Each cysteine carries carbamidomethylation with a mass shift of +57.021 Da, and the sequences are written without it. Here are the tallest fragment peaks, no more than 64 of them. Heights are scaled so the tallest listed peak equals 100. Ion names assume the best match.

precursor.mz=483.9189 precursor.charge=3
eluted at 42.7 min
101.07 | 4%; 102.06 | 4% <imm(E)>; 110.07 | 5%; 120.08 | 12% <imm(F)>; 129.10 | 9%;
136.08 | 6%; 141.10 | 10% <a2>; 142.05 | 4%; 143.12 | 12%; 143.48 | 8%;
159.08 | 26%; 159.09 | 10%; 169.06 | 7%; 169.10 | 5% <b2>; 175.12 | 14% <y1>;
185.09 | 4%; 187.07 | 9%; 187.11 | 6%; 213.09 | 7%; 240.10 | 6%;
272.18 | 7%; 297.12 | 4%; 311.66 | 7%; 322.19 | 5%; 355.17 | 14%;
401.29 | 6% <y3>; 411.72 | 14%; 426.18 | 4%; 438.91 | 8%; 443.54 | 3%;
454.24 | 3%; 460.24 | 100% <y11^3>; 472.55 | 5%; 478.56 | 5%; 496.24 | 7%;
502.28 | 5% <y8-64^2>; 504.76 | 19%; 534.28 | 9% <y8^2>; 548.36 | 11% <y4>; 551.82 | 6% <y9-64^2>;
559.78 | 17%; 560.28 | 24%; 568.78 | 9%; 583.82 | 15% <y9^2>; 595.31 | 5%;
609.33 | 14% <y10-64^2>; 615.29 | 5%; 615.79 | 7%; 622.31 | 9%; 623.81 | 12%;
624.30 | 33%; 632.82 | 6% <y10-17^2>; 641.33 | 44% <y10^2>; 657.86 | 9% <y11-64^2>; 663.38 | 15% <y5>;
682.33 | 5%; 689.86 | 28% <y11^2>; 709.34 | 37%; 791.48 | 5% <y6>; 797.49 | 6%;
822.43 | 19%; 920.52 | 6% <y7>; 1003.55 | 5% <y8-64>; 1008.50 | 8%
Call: APDVM(ox)EKDFLLR
Estimated probability: 0.99
Formula: C64H104N16O20S; Monoisotopic mass: 1448.7334 Da; Precursor mass error: +1.0 ppm; Cleavages seen: 10 of 11; Protein: Condensin complex subunit 1 (dpy-28, Q9U2M1); Residues: 236-247; Protein's organism: Caenorhabditis elegans; Neutral mass: 1448.735 Da; Order taken from the database: none

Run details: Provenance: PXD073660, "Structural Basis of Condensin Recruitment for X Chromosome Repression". Origin (species): Caenorhabditis elegans. The sample: treatment: BS3 cross-linking; dose: 0.5 mM BS3; extract: in-gel trypsin digest of cross-linked bands. Proteins were proteolysed with trypsin. The experiment used Orbitrap Ascend as its mass spectrometer.